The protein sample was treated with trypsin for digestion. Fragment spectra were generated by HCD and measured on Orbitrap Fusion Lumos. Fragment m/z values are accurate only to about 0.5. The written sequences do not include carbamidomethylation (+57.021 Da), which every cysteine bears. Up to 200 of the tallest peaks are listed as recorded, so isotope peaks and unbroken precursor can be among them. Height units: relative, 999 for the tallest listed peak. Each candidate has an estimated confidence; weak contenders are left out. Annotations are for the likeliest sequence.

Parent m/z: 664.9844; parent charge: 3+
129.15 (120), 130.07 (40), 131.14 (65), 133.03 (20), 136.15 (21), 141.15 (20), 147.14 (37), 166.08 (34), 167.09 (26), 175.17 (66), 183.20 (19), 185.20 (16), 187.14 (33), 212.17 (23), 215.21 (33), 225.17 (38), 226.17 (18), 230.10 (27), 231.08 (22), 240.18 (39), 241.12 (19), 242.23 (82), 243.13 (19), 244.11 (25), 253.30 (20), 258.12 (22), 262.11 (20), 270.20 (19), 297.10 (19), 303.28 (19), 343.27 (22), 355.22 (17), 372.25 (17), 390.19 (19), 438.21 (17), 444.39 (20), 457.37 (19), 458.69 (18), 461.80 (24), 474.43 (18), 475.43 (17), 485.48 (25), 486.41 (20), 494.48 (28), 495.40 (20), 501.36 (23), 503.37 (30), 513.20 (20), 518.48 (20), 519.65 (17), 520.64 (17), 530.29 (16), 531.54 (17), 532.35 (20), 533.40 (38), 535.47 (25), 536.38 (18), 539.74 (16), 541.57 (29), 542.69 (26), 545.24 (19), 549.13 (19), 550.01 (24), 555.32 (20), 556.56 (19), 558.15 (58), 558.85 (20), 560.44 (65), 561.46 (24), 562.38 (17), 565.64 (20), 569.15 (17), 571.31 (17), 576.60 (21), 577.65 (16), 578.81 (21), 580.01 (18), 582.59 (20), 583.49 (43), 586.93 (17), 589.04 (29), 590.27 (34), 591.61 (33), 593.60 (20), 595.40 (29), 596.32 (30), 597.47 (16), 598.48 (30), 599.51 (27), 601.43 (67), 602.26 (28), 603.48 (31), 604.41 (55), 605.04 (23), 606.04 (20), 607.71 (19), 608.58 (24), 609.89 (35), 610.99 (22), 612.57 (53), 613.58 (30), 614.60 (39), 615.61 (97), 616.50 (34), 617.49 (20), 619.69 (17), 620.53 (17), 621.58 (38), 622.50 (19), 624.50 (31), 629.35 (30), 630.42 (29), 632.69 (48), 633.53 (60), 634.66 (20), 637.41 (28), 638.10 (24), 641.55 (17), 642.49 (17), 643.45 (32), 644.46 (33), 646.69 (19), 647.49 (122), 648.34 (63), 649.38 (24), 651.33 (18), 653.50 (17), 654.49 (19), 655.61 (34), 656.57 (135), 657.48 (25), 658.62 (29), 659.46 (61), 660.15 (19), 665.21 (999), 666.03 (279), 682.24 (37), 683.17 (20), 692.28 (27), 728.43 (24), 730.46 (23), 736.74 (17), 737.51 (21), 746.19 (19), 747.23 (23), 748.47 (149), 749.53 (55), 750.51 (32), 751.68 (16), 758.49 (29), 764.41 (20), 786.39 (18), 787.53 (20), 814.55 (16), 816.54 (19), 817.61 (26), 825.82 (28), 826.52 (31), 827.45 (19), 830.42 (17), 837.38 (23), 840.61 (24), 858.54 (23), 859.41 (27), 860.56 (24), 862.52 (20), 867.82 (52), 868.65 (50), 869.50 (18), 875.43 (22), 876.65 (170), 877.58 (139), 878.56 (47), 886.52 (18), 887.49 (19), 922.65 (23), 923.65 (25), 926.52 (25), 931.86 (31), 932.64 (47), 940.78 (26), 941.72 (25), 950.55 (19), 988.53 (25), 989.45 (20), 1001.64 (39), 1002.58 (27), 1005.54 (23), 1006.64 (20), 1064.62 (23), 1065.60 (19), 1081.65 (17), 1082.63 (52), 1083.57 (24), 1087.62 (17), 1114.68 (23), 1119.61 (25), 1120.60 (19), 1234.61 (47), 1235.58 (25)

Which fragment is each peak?
175.17 y1+, 303.28 y2+, 560.44 y5+, 647.49 y6+, 748.47 y7+, 1005.54 y9+, 1119.61 y10+, 1234.61 y11+, 876.65 y15++, 242.23 b2+, 343.27 b3+, 988.53 b8+, 558.85 b9++, 659.46 p-H2O+++, 561.46 y5+ M+1, 648.34 y6+ M+1, 749.53 y7+ M+1, 989.45 b8+ M+1, 1120.60 y10+ M+1, 1235.58 y11+ M+1

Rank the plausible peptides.
IQTCQKDNQETSGSIQR
Match confidence: 99%